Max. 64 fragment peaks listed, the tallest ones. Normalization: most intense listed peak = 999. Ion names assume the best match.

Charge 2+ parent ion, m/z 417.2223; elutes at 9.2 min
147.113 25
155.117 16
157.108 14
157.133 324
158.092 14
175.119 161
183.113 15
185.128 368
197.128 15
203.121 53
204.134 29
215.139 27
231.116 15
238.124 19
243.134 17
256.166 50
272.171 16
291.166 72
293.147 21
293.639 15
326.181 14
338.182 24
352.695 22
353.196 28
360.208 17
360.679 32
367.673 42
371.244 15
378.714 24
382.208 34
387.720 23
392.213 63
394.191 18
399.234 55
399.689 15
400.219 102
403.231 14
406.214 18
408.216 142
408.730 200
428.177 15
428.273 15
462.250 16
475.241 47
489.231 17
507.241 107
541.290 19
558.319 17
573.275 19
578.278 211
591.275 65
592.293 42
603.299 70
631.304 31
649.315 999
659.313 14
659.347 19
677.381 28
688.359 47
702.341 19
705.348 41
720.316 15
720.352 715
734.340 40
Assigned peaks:
y1: 147.11
y2: 204.13
y3: 291.17
y4: 392.21
y5: 507.24
y6: 578.28
y7: 649.32
y8: 720.35
y8^2+: 360.68
b2: 185.13
b3: 256.17
y5-18: 489.23
y7-18: 631.30
y8-18: 702.34
a2: 157.13
precursor-18^2+: 408.22
Assignment: IAAADTSGK, probability 99%
Elemental formula: C34H60N10O14; Calculated mass: 832.4290 Da; Matched intensity: 66%; Bonds covered: 8 of 8; From protein: Uncharacterized protein (TGME49_313380, A0A125YKB4); Observed mass: 832.430 Da

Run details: The origin of the sample is Toxoplasma gondii ME49. Recorded for this sample: extract: streptavidin enrichment of biotinylated proteins, in-gel tryptic digest. Protease: trypsin.